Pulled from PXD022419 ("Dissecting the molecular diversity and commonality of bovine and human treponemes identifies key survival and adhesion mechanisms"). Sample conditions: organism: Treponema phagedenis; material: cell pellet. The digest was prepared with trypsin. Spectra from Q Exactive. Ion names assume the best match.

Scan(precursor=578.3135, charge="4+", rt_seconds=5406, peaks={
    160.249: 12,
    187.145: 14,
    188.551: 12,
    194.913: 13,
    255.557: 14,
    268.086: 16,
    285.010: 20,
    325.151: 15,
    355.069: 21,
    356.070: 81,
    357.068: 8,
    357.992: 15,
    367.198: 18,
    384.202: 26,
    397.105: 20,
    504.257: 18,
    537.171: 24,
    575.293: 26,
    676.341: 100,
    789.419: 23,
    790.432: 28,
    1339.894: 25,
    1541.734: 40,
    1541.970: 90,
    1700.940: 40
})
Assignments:
676.341,y6+
575.293,y5+
384.202,VFH internal
789.419,y7+
504.257,y4+
367.198,y3+
Proposed peptide: SPTVFHVIQNVADILTAHGYK (very likely, 90%)
PTMs: none
Explained intensity: 29%
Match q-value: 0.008
Measured neutral mass: 2309.225 Da
Order not fixed by the main ion series: S1-I14, G19-K21